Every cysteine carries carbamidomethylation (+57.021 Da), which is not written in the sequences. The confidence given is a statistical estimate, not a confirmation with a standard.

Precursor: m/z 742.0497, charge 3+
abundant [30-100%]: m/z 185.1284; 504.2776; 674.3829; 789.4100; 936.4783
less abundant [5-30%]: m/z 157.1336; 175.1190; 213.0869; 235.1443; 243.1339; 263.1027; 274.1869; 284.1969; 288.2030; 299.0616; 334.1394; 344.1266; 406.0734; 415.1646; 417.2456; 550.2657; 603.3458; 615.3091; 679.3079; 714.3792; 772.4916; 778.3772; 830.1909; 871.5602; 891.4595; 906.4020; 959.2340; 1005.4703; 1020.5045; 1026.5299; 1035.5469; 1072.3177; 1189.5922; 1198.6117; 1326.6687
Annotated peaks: 175.1190 y1 +R | 288.2030 y2 +I | 417.2456 y3 +E | 504.2776 y4 +S | 603.3458 y5 +V | 674.3829 y6 +A | 789.4100 y7 +D | 936.4783 y8 +F | 1035.5469 y9 +V | 1198.6117 y10 +Y | 1326.6687 y11 +Q | 1020.5045 y18++ | 185.1284 b2 +LA | 284.1969 b3 +V | 1026.5299 b10 | 1189.5922 b11 +Y | 157.1336 a2 | 213.0869 int PD | 243.1339 int EI | 263.1027 int FD | 334.1394 int FDA | 344.1266 int PDM | 415.1646 int PDMA
Candidate: LAVPDMASLQYVFDAVSEIR, 99%
Formula: C100H158N24O31S
Theoretical neutral mass: 2223.1246 Da
Share of listed intensity explained: 73%
Cleavages seen: 13 of 19
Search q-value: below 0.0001
From protein: Uroporphyrinogen decarboxylase (hemE, Q0K5N1)
Location: 112-131
Organism: Cupriavidus necator
Order not fixed by the main ion series: L1-A2, P4-L9

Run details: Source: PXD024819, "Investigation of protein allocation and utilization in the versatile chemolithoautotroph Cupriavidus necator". organism=Cupriavidus necator H16. Sample conditions: strain: H16 (DSM 428); genome: GCA_000009285.2; material: whole cells; setting: chemostat steady state; medium: minimal medium, ammonium limitation (fructose carbon source); dilution rate: 0.25 per hour. Proteins were subjected to digestion with trypsin. The instrument in this experiment was Q Exactive HF; ions were fragmented by HCD.